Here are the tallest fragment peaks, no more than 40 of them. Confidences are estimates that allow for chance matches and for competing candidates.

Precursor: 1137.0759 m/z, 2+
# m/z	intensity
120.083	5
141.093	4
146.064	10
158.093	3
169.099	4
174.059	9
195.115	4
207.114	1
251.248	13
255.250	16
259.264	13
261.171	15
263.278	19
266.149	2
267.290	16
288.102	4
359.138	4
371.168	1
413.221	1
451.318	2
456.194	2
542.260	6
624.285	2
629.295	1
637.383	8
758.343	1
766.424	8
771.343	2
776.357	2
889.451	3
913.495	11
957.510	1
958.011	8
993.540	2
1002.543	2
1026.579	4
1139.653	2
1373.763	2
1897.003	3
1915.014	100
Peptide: [+42.0106]-MNAPPAFESFLLFEGEK[+304.2071]
Confidence in the match: very high, 99%
Also possible: none in contention
Mods: acetylation on the N-terminus and a TMTpro tag on K17; Elemental formula: C100[13C]7H158N20[15N]2O30S; Theoretical neutral mass: 2272.1410 Da; Precursor error: -1.7 ppm; Protein: DNA-directed RNA polymerase II subunit RPB11-a (LOC100766101, A0A061I9R5)
Fragment matches:
120.08	Imm-F
146.06	a1
169.10	AP internal
174.06	b1
266.15	APP internal
288.10	b2
359.14	b3
413.22	PPAF internal
451.32	y1
456.19	b4
542.26	PPAFE internal
624.29	b6
629.30	PPAFES internal
637.38	y3
766.42	y4
771.34	b7
913.50	y5
958.01	y14 2+
993.54	y15 2+
1026.58	y6
1139.65	y7
1373.76	y9
1897.00	y14-H2O
1915.01	y14

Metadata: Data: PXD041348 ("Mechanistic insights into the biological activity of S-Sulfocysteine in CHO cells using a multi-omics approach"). The origin of the sample is Cricetulus griseus. Conditions of this sample: run type: fraction series; strain: CHO-K1 GS; material: cells; extract: tryptic peptides, high pH reversed-phase fraction; fraction: fraction 3. The protein sample was treated with trypsin for digestion. The peptides were measured on timsTOF Pro.